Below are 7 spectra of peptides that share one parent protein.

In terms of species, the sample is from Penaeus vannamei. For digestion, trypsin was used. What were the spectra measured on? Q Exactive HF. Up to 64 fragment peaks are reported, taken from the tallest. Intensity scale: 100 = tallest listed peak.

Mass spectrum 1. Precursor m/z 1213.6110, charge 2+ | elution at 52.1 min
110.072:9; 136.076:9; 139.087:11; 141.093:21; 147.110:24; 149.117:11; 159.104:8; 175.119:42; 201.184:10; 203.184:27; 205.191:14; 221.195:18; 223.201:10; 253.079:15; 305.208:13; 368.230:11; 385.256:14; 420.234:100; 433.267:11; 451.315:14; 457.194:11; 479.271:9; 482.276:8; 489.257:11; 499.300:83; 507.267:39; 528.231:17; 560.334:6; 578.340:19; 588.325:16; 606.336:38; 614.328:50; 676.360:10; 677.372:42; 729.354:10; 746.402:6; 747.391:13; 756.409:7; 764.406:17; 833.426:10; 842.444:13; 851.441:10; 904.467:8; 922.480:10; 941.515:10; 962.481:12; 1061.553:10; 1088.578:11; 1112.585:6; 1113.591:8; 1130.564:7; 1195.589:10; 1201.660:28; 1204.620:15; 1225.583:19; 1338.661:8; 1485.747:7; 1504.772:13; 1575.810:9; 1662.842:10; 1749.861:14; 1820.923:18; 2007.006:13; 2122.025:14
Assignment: (itraq8)-DSVASSASTDLFVLDDNPIR (0.99)
Annotated peaks:
| m/z | ion |
|---|---|
| 175.12 | y1 |
| 368.23 | y3-NH3 |
| 385.26 | y3 |
| 420.23 | b1 |
| 479.27 | a2 |
| 482.28 | y4-NH3 |
| 489.26 | b2-H2O |
| 499.30 | y4 |
| 507.27 | b2 |
| 578.34 | a3 |
| 588.33 | b3-H2O |
| 606.34 | b3 |
| 614.33 | y5 |
| 677.37 | b4 |
| 729.35 | y6 |
| 746.40 | b5-H2O |
| 764.41 | b5 |
| 833.43 | b6-H2O |
| 842.44 | y7 |
| 851.44 | b6 |
| 904.47 | b7-H2O |
| 922.48 | b7 |
| 941.52 | y8 |
| 1088.58 | y9 |
| 1201.66 | y10 |
| 1204.62 | prec-H2O^2+ |
| 1225.58 | b10 |
| 1338.66 | b11 |
| 1485.75 | b12 |
| 1504.77 | y13 |
| 1575.81 | y14 |
| 1662.84 | y15 |
| 1749.86 | y16 |
| 1820.92 | y17 |
| 2007.01 | y19 |
| 2122.03 | b18-NH3 |

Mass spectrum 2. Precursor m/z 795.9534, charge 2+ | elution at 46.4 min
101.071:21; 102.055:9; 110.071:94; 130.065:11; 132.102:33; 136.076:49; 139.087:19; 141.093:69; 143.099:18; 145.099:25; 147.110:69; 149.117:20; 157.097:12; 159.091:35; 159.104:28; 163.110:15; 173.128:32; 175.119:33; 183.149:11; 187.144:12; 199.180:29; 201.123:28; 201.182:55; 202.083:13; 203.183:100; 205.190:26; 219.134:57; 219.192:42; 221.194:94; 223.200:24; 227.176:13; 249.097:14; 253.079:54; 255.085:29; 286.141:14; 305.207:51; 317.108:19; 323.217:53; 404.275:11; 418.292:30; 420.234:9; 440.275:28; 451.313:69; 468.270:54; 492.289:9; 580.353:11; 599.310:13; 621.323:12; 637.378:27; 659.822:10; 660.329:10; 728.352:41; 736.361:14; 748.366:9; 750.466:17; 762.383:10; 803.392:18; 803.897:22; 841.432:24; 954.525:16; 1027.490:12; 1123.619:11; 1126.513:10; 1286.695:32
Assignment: (itraq8)-YMEILGEK(itraq8) (0.99)
Annotated peaks:
| m/z | ion |
|---|---|
| 102.06 | E immonium |
| 136.08 | Y immonium |
| 305.21 | intact tag |
| 440.28 | a1 |
| 451.31 | y1 |
| 468.27 | b1 |
| 580.35 | y2 |
| 599.31 | b2 |
| 637.38 | y3 |
| 728.35 | b3 |
| 750.47 | y4 |
| 841.43 | b4 |
| 954.53 | b5 |
| 1123.62 | y7 |

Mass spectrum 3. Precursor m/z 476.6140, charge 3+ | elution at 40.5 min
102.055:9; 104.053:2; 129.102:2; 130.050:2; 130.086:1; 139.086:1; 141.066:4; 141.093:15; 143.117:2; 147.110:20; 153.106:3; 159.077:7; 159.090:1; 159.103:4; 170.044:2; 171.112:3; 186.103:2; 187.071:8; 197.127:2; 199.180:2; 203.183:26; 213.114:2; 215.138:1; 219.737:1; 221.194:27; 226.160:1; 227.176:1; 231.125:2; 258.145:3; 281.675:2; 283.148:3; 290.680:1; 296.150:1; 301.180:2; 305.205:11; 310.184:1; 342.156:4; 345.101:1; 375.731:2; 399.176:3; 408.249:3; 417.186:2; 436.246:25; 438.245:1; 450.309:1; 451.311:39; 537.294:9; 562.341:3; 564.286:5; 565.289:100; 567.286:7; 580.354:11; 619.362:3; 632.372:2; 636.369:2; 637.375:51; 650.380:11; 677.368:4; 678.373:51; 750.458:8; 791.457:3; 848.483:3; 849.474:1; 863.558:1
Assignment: (itraq8)-MEILGEK(itraq8) (0.99)
Annotated peaks:
| m/z | ion |
|---|---|
| 102.06 | E immonium |
| 104.05 | M immonium |
| 143.12 | internal-LG-CO |
| 171.11 | internal-LG |
| 226.16 | y1^2+ |
| 281.68 | y2-H2O^2+ |
| 290.68 | y2^2+ |
| 310.18 | y3-H2O^2+ |
| 375.73 | y4^2+ |
| 408.25 | a1 |
| 436.25 | b1 |
| 451.31 | y1 |
| 537.29 | a2 |
| 562.34 | y2-H2O |
| 565.29 | b2 |
| 580.35 | y2 |
| 619.36 | y3-H2O |
| 637.38 | y3 |
| 650.38 | a3 |
| 678.37 | b3 |
| 750.46 | y4 |
| 791.46 | b4 |
| 848.48 | b5 |

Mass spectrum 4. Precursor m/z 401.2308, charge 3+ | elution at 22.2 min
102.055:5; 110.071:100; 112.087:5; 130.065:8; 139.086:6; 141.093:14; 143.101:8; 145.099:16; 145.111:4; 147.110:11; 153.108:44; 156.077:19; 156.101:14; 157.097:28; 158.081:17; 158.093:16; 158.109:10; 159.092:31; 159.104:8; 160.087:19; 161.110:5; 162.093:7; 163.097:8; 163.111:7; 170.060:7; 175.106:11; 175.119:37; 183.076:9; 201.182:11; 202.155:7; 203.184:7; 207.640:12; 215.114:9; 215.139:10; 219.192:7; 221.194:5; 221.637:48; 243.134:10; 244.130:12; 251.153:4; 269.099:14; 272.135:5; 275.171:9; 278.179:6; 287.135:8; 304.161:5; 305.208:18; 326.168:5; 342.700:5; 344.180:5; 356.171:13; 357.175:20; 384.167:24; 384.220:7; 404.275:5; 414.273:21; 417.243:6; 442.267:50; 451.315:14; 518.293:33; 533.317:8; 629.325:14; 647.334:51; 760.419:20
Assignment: (itraq8)-HIETLER (0.99)
Annotated peaks:
| m/z | ion |
|---|---|
| 102.06 | E immonium |
| 110.07 | H immonium |
| 112.09 | R-NH3 immonium |
| 158.09 | y1-NH3 |
| 175.12 | y1 |
| 215.14 | internal-TL |
| 221.64 | b1^2+ |
| 243.13 | internal-IE |
| 278.18 | b2^2+ |
| 287.14 | y2-NH3 |
| 304.16 | y2 |
| 326.17 | internal-IET-H2O |
| 342.70 | b3^2+ |
| 344.18 | internal-IET |
| 384.22 | b4-H2O^2+ |
| 414.27 | a1 |
| 417.24 | y3 |
| 442.27 | b1 |
| 518.29 | y4 |
| 629.33 | y5-H2O |
| 647.33 | y5 |
| 760.42 | y6 |

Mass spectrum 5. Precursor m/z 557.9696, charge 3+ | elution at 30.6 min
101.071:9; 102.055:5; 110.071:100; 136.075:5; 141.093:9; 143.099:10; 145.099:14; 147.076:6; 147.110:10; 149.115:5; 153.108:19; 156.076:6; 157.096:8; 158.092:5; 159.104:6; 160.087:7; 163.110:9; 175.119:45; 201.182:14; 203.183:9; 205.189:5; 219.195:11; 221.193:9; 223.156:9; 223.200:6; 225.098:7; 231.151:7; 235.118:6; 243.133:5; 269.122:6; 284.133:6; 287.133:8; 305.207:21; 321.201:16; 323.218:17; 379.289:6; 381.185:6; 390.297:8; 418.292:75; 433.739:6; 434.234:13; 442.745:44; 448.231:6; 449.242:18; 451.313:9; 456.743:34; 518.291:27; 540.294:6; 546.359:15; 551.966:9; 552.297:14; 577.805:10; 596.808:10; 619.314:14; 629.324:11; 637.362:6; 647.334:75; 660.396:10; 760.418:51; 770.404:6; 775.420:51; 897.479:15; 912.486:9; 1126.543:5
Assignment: (itraq8)-LQNN(deam)HIETLER (0.98)
Annotated peaks:
| m/z | ion |
|---|---|
| 101.07 | Q immonium |
| 102.06 | E immonium |
| 110.07 | H immonium |
| 158.09 | y1-NH3 |
| 175.12 | y1 |
| 243.13 | internal-IE |
| 287.13 | y2-NH3 |
| 390.30 | a1 |
| 418.29 | b1 |
| 448.23 | b5-NH3^2+ |
| 449.24 | y7^2+ |
| 456.74 | b5^2+ |
| 518.29 | y4 |
| 546.36 | b2 |
| 551.97 | prec-H2O^3+ |
| 552.30 | prec-NH3^3+ |
| 577.81 | b7^2+ |
| 629.32 | y5-H2O |
| 647.33 | y5 |
| 660.40 | b3 |
| 760.42 | y6 |
| 775.42 | b4 |
| 897.48 | y7 |
| 912.49 | b5 |
| 1126.54 | y9 |

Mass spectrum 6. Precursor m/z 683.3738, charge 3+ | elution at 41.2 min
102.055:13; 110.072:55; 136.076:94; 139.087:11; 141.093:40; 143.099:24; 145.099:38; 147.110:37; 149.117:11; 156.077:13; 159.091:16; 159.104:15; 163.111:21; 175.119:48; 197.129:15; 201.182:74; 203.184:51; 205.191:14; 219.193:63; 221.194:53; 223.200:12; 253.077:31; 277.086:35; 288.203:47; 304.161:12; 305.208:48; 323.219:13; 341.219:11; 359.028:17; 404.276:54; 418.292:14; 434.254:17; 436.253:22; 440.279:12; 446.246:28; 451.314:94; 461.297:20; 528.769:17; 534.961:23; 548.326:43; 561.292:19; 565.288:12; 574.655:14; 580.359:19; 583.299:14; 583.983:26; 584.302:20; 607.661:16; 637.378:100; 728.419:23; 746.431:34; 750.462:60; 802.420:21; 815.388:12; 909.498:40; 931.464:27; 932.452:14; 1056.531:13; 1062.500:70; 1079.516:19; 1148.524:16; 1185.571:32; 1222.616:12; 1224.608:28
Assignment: (itraq8)-VGSPTYM(ox)EILGEK(itraq8) (0.99)
Annotated peaks:
| m/z | ion |
|---|---|
| 102.06 | E immonium |
| 136.08 | Y immonium |
| 305.21 | intact tag |
| 404.28 | b1 |
| 451.31 | y1 |
| 461.30 | b2 |
| 548.33 | b3 |
| 580.36 | y2 |
| 637.38 | y3 |
| 728.42 | b5-H2O |
| 746.43 | b5 |
| 750.46 | y4 |
| 909.50 | b6 |
| 1056.53 | b7 |
| 1185.57 | b8 |

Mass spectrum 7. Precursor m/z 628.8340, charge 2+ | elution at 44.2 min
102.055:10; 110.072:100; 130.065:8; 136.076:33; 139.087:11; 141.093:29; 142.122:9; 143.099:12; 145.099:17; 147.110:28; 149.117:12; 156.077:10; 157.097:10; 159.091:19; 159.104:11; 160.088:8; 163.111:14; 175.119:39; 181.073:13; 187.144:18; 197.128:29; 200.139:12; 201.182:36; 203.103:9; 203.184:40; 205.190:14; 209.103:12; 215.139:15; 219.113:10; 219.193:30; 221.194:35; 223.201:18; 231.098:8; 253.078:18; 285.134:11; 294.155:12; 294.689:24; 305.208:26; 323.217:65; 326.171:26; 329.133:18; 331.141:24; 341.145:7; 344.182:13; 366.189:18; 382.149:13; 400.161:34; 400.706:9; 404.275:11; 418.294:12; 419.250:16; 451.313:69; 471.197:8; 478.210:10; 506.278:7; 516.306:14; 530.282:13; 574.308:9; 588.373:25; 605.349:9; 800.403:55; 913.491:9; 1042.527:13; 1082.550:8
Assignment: LTELPENVWR (0.99)
Annotated peaks:
| m/z | ion |
|---|---|
| 102.06 | E immonium |
| 159.09 | W immonium |
| 175.12 | y1 |
| 187.14 | a2 |
| 197.13 | b2-H2O |
| 215.14 | b2 |
| 326.17 | b3-H2O |
| 341.15 | internal-PEN |
| 344.18 | b3 |
| 400.71 | y6^2+ |
| 574.31 | y4 |
| 800.40 | y6 |
| 913.49 | y7 |
| 1042.53 | y8 |
| 1082.55 | b9 |

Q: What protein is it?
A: Leucine rich repeat only protein 3 (A0A2R3SJZ5).

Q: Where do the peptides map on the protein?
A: LQNNHIETLER (248-258), HIETLER (252-258), LTELPENVWR (277-286), DSVASSASTDLFVLDDNPIR (290-309), VGSPTYMEILGEK (318-330), YMEILGEK (323-330), MEILGEK (324-330).

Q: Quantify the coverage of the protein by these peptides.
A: 54 of 353 amino acid residues (15%).